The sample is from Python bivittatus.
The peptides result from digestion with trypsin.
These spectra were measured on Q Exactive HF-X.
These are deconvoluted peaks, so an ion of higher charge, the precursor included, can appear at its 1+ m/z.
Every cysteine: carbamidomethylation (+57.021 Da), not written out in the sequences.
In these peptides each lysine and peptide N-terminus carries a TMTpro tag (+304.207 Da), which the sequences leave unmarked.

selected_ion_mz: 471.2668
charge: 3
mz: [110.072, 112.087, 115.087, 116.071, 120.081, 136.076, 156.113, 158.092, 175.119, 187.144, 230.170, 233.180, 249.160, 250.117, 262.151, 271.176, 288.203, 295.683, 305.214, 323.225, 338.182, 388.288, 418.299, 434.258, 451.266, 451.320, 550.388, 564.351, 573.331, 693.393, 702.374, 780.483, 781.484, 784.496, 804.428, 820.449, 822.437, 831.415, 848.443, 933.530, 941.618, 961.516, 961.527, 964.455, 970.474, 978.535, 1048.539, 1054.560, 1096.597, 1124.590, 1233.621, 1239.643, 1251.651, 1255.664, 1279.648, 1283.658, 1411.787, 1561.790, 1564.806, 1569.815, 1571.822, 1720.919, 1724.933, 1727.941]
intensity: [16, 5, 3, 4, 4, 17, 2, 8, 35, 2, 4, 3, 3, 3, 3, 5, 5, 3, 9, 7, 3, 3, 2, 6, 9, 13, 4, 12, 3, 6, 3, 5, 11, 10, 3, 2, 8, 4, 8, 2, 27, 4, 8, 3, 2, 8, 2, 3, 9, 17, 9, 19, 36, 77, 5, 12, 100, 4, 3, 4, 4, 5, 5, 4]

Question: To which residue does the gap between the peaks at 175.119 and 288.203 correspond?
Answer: The match is leucine or isoleucine (L/I): gap 113.084, residue mass 113.084.

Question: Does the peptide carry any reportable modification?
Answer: No reportable modification.

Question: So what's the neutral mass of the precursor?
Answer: Mass (neutral) 1410.779 Da, computed as (m/z − 1.00728) × 3.

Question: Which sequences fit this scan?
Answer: {"EREELYIR": "very high, 99%"}

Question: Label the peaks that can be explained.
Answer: imm R-NH3 (112.087), imm Y (136.076), y1-NH3 (158.092), y1 (175.119), y2-NH3 (271.176), y2 (288.203), b2^2+ (295.683), cleaved tag (305.214), b1 (434.258), y3 (451.266), y4 (564.351), b2-NH3 (573.331), y5 (693.393), b3-NH3 (702.374), y6-H2O (804.428), a4 (820.449), y6 (822.437), b4-NH3 (831.415), b4 (848.443), a5 (933.530), y7-NH3 (961.516), b5 (961.527), y7 (978.535), a6 (1096.597), b6 (1124.590), p (1411.787)